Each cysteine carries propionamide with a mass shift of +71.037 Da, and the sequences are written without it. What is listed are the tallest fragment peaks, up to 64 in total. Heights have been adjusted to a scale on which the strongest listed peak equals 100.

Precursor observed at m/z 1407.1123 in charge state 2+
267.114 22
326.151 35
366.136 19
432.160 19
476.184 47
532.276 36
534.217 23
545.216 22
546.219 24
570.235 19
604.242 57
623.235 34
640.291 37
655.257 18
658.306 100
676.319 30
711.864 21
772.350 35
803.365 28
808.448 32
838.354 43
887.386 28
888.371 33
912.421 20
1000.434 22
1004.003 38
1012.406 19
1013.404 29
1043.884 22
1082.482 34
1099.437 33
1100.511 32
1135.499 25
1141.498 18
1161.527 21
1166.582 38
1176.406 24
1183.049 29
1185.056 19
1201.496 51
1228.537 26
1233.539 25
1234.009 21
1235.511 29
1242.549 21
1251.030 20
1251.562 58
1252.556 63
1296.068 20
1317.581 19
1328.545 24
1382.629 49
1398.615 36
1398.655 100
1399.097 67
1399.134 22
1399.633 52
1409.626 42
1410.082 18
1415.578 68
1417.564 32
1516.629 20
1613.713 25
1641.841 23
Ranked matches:
#1 NSVDELNNNVEAVSQTSSSSFQYMY - 99%
Modified residues: none
Chemical formula: C118H177N31O47S
Calculated monoisotopic mass: 2812.2134 Da
Precursor mass error: -1.2 ppm
Explained intensity: 35%
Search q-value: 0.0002
Protein match: Fibrinogen beta chain (FGB, P02675)
Location: 125-149
Annotation: 476.184: y3 | 545.216: b5 | 570.235: FQYM internal | 604.242: y4 | 640.291: b6-H2O | 658.306: b6 | 772.350: b7 | 838.354: y6 | 1000.434: b9 | 1012.406: y8 | 1082.482: b10-NH3 | 1099.437: y9 | 1228.537: b11 | 1328.545: y11 | 1398.615: parent-NH3^2+ | 1398.655: b13 | 1415.578: y12 | 1613.713: b15

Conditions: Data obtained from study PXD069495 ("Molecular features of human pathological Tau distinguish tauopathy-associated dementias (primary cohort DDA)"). The sample material stems from Homo sapiens. Sample details: material: cerebral cortex; clinical group: chronic traumatic encephalopathy; extract: sarkosyl-insoluble fraction. Digestion protease: trypsin. Acquisition instrument: timsTOF Pro.